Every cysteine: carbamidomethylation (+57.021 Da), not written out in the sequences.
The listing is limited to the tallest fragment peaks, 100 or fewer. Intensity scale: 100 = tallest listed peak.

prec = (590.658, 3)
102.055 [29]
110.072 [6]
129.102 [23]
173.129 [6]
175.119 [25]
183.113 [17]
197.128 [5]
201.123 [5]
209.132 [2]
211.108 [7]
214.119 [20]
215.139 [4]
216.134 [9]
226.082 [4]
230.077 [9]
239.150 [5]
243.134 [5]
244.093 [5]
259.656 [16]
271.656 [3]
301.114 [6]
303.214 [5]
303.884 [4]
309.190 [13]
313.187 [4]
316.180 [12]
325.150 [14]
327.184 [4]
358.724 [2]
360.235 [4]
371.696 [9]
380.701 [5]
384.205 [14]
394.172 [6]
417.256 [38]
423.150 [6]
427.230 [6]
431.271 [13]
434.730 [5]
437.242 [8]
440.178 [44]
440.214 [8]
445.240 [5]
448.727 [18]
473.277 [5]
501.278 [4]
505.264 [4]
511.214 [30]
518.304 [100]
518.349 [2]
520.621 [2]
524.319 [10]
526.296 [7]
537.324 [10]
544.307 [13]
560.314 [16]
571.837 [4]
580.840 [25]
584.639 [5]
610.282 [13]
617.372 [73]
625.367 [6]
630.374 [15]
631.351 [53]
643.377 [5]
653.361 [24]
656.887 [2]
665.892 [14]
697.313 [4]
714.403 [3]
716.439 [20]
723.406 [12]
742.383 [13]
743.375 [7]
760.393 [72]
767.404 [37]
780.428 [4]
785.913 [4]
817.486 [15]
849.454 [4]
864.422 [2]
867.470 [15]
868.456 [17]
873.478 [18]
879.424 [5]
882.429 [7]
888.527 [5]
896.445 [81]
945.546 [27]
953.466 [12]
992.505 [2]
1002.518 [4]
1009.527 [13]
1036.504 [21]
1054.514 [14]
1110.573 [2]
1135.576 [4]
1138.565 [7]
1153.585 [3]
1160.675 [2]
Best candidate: [-17.0265]-QVNDAVSKGATVVTGGKR
Confidence in the match: high
Mods: cyclisation to pyroglutamate on the N-terminus; Calculated mass: 1768.9432 Da; Explained intensity: 52%; Backbone bonds with an ion: 16 of 17; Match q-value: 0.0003; Protein match: Succinate-semialdehyde dehydrogenase, mitochondrial (ALDH5A1, P51649); Residues: 395-412; Protein's organism: Homo sapiens; Neutral mass: 1768.952 Da; Residues the ladder does not order: Q1-V2
Peak assignments: internal TV-CO at 173.129; y1+ at 175.119; a2+ at 183.113; internal TV at 201.123; y4++ at 209.132; b2+ at 211.108; internal VN at 214.119; internal SK at 216.134; internal ND at 230.077; y5++ at 259.656; internal NDA at 301.114; y2+ at 303.214; y6++ at 309.190; b3+ at 325.150; y7++ at 358.724; y3+ at 360.235; y4+ at 417.256; b4-NH3+ at 423.150; b4+ at 440.178; y10++ at 473.277; y5-NH3+ at 501.278; b5+ at 511.214; y5+ at 518.304; y16+++ at 520.621; y11++ at 537.324; y12-H2O++ at 571.837; y12++ at 580.840; b6+ at 610.282; y6+ at 617.372; y13++ at 630.374; y14-H2O++ at 656.887; y14++ at 665.892; b7+ at 697.313; y15-H2O++ at 714.403; y7+ at 716.439; y15++ at 723.406; y16++ at 780.428; y8+ at 817.486; b9-H2O+ at 864.422; b9+ at 882.429; y9+ at 888.527; y10+ at 945.546; b10+ at 953.466; b11-H2O+ at 1036.504; b11+ at 1054.514; b12-H2O+ at 1135.576; b12+ at 1153.585; y12+ at 1160.675

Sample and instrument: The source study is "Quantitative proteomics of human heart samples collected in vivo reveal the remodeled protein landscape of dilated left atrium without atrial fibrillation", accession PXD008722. The sample derives from Homo sapiens. Sample details: material: right atrium biopsy; clinical group: mitral valve regurgitation; fraction: 10. Enzyme used for proteolysis: trypsin. Fragmentation: HCD; instrument: Q Exactive.